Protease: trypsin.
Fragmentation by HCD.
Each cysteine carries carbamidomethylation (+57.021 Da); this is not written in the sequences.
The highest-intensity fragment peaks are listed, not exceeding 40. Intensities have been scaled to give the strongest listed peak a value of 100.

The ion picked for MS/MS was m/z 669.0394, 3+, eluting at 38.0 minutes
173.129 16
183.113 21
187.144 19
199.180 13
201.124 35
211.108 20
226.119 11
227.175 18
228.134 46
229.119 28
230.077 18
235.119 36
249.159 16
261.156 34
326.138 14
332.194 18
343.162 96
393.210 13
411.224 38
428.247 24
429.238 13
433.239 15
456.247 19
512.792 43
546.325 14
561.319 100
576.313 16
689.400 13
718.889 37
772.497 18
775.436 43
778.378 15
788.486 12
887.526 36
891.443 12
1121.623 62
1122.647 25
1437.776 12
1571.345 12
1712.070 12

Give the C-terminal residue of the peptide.
Lysine [K].

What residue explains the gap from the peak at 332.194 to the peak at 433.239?
The spacing of 101.045 matches threonine (T), whose residue mass is 101.048.

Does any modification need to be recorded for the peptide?
None to report.

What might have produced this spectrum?
LNDILSLDPHDIIITANK 0.99

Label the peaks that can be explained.
561.319  y10++
343.162  b3
1121.623  y10
228.134  b2
512.792  y9++
775.436  y14++
718.889  y13++
887.526  y8
235.119  int(PH)
201.124  int(LS)
261.156  y2
229.119  int(DI)
183.113  int(LS-H2O)
211.108  b2-NH3
456.247  b4
230.077  int(ND)
772.497  y7
227.175  int(IL)
332.194  y3
576.313  int(PHDII)
173.129  int(LS-CO)
433.239  y4
546.325  y5
326.138  b3-NH3
199.180  int(IL-CO)
429.238  int(DILS)
689.400  int(PHDIII)